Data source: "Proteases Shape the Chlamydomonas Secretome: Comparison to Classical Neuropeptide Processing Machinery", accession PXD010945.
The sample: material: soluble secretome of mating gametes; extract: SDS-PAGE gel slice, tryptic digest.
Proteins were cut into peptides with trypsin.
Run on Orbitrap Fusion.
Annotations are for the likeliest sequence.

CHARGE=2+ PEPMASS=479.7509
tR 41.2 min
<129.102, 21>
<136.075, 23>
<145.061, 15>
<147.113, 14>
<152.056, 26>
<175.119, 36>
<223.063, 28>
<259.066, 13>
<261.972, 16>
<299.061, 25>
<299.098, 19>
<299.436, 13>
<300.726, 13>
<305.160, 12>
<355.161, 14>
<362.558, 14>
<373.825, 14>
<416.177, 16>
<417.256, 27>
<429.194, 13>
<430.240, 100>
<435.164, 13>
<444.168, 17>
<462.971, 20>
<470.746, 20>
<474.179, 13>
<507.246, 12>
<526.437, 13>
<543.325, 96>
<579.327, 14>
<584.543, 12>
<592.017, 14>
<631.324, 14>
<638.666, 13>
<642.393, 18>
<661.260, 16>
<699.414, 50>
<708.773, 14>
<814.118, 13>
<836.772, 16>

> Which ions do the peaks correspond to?
y1+ +R (175.119); y4+ +PTG (430.240); y5+ +L (543.325); y6+ +V (642.393); y7+ +G (699.414); b5+ (416.177); b4-H2O+ (299.098); a2+ (145.061); prec-H2O++ (470.746)

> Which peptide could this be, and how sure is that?
DGSGVLPTGR
Reliability: 0.99

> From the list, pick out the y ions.
y1, y4, y5, y6 and y7.

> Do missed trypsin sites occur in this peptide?
There are none.

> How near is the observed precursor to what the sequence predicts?
The calculated m/z equals 479.7513; accordingly, the error equals -0.7 ppm.